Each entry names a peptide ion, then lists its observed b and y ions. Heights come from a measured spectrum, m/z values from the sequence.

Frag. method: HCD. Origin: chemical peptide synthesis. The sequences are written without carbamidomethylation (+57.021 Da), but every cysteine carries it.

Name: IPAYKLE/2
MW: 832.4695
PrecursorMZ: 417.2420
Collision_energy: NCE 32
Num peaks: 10
148.060 14 y1
211.144 4 b2
261.145 4 y2
287.173 4 b5++
360.700 100 y6++
389.239 19 y3
552.303 24 y4
573.340 16 b5
623.340 35 y5
720.393 15 y6

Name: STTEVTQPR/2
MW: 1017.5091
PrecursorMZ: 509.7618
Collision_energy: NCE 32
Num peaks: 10
189.087 32 b2
272.172 4 y2
419.177 1 b4
466.246 2 y8++
501.278 40 y4
518.246 3 b5
600.346 4 y5
729.389 4 y6
830.437 100 y7
931.484 1 y8

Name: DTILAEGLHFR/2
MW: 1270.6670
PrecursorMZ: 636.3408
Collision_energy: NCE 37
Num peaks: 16
175.119 12 y1
217.082 23 b2
315.180 1 y5++
322.187 11 y2
330.166 15 b3
379.701 2 y6++
415.219 3 y7++
443.250 4 b4
459.246 12 y3
471.761 3 y8++
572.330 4 y4
629.352 45 y5
758.394 40 y6
829.432 100 y7
942.516 72 y8
1055.600 10 y9

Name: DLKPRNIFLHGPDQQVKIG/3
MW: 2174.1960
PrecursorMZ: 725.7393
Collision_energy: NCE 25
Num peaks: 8
317.218 2 y3
617.856 5 b10++
646.367 2 b11++
726.404 100 y13++
880.466 5 b15++
930.000 16 b16++
941.505 2 y9
994.047 2 b17++

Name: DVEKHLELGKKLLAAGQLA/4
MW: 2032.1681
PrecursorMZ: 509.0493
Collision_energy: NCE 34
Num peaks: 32
203.139 100 y2
215.103 67 b2
305.153 10 b5++
344.145 17 b3
361.695 16 b6++
426.217 77 b7++
426.579 2 b11+++
459.256 2 y5
464.273 4 b12+++
472.240 6 b4
482.759 32 b8++
501.968 6 b13+++
521.319 6 y15+++
525.647 19 b14+++
549.326 67 b15+++
568.333 85 b16+++
575.317 10 b10++
609.299 19 b5
611.019 79 b17+++
639.364 9 b11++
643.377 4 y7
648.714 4 b18+++
695.906 10 b12++
722.383 16 b6
752.448 23 b13++
787.967 26 b14++
823.485 24 b15++
851.426 20 b7
851.996 35 b16++
916.025 29 b17++
964.510 8 b8
1149.626 3 b10

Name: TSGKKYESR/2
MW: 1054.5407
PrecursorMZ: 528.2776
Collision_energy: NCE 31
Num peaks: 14
175.119 20 y1
189.087 12 b2
262.151 98 y2
374.203 11 b4
391.194 13 y3
405.727 20 y6++
434.238 83 y7++
477.754 82 y8++
502.298 10 b5
554.257 77 y4
665.362 8 b6
682.352 100 y5
794.404 42 b7
867.468 36 y7

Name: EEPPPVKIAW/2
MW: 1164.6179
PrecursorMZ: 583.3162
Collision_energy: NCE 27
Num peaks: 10
205.097 5 y1
259.092 6 b2
276.134 3 y2
357.221 2 y6++
405.747 12 y7++
454.274 100 y8++
713.434 7 y6
810.487 12 y7
907.540 9 y8
961.535 1 b9

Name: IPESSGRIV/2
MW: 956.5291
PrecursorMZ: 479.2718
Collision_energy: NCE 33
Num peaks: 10
118.086 3 y1
211.144 4 b2
340.187 1 b3
364.190 1 b7++
422.730 100 y8++
444.293 5 y4
531.325 10 y5
618.357 81 y6
747.400 66 y7
844.452 35 y8

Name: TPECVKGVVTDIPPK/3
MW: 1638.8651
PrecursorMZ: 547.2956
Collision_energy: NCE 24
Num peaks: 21
147.113 35 y1
171.113 33 y3++
199.108 23 b2
244.166 23 y2
335.692 8 y6++
341.218 100 y3
436.221 25 b8++
454.302 85 y4
485.755 19 b9++
569.329 10 y5
587.249 8 b5
593.792 87 b11++
650.334 46 b12++
656.868 12 y12++
670.377 67 y6
698.861 31 b13++
721.390 77 y13++
769.445 60 y7
769.916 79 y14++
871.434 10 b8
925.535 21 y9